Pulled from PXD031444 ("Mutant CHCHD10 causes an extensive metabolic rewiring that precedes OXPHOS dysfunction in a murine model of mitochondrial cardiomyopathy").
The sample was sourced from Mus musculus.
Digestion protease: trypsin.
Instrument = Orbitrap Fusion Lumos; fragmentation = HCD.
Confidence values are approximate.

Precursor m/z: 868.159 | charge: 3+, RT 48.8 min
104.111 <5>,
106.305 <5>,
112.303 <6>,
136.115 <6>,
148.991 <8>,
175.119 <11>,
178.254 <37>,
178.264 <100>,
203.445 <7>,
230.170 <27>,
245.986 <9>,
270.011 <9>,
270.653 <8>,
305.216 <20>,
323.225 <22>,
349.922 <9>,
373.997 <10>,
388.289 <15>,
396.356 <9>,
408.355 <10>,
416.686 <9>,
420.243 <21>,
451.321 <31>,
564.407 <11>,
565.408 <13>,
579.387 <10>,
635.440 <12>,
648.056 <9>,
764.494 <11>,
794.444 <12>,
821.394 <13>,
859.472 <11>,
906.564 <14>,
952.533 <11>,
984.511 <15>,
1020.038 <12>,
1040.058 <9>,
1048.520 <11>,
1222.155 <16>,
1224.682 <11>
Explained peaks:
y1: 451.321
y2: 564.407
y3: 635.440
y4: 764.494
y6: 906.564
b1: 420.243
b5: 821.394
b7: 1048.520
b13^2: 984.511
b14^2: 1020.038
whole tag: 305.216
Plausible peptides: {"[TMTpro]-DATNDQVTK[TMTpro]DAAEAIK[TMTpro]": "almost certain"}
PTMs: a TMTpro tag on the N-terminus, a TMTpro tag on K9 and a TMTpro tag on K16; Monoisotopic mass: 2601.4431 Da; Share of listed intensity explained: 29%; Cleavages seen: 8 of 15; Protein: Isocitrate dehydrogenase [NADP] cytoplasmic (Idh1, O88844); Residues: 50-65; Order not fixed by the main ion series: A2-D5, Q6-V7, T8-D10